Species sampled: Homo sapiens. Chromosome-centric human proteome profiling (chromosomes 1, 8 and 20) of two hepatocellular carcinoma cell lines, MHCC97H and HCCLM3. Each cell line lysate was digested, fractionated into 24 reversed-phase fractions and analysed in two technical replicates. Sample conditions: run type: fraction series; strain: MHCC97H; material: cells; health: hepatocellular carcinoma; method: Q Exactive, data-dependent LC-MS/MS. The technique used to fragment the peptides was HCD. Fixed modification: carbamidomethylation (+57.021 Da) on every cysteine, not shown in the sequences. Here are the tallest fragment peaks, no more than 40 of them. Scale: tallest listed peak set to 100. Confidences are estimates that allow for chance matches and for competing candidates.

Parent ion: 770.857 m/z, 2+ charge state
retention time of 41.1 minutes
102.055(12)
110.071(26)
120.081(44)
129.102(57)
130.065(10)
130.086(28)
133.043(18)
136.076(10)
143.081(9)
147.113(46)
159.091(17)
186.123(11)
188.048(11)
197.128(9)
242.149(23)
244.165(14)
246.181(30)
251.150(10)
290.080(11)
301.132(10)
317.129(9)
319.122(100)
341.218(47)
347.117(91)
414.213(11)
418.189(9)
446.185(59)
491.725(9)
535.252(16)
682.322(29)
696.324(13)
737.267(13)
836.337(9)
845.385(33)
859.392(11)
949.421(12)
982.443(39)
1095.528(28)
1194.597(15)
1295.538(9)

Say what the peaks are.
immonium E: 102.055
immonium H: 110.071
immonium F: 120.081
y1-H2O: 129.102
y1-NH3: 130.086
a1: 133.043
immonium Y: 136.076
y1: 147.113
immonium W: 159.091
y2: 246.181
int(LH): 251.150
int(CE): 290.080
a2: 319.122
b2: 347.117
int(LHY): 414.213
a3: 418.189
b3: 446.185
y7^2: 491.725
y4: 535.252
y5: 682.322
b5: 696.324
y6: 845.385
b6: 859.392
y7: 982.443
y8: 1095.528
y9: 1194.597
b9: 1295.538

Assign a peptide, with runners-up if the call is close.
CWVLHYFCEVK (confident, 99%)

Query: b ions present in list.
b2, b3, b5, b6 and b9.

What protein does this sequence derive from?
Importin-7 (IPO7, O95373), residues 477 to 487.

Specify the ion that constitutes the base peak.
Identity of m/z 319.122: a2 - the first 2 residues (CW), charge 1+, minus CO.

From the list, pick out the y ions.
y1, y2, y4, y5, y6, y7, y8 and y9.